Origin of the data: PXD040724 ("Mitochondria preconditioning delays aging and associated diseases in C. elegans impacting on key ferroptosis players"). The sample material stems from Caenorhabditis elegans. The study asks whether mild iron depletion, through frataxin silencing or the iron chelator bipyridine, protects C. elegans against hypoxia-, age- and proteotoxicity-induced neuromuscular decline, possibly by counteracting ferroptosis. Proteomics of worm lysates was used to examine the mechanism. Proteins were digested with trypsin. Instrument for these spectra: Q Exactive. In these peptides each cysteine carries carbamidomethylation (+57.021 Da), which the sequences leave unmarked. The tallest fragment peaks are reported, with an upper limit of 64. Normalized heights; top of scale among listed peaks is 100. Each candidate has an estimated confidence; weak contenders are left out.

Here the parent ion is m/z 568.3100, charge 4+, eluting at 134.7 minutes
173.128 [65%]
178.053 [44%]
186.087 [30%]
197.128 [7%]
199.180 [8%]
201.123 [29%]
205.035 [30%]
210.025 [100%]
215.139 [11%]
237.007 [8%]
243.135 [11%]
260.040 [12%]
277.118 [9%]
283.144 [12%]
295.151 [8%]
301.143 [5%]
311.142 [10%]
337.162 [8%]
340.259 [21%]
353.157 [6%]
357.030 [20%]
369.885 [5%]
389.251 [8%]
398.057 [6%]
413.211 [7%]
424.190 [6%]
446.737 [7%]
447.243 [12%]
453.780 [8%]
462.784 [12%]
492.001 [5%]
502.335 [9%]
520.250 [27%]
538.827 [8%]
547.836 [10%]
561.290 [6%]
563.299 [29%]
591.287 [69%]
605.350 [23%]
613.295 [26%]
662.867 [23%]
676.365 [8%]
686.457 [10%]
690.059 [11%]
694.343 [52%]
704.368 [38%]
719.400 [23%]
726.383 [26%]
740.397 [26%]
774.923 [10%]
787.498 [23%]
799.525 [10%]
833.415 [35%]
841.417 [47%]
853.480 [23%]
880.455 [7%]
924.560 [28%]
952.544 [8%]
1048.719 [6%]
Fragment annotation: {"389.251": "y3+ +TLR", "502.335": "y4+ +L", "686.457": "y6+ +AL", "787.498": "y7+ +T", "924.560": "y8+ +H", "462.784": "y8++", "547.836": "y10++ +GI", "605.350": "y11++ +D", "662.867": "y12++ +D", "719.400": "y13++ +L", "520.250": "b4+", "591.287": "b5+ +A", "704.368": "b6+ +L", "833.415": "b7+ +E", "453.780": "y8-H2O++", "538.827": "y10-H2O++", "774.923": "y14-H2O++"}
Best match: RFSEALELDDGIHTALLTLR, probability 99%
Monoisotopic mass: 2269.2066 Da
Error: +1.9 ppm
Bond coverage: 12 of 19
Source protein: Proteasome subunit alpha type-2 (pas-2, Q27488)
Protein's organism: Caenorhabditis elegans
Neutral mass: 2269.211 Da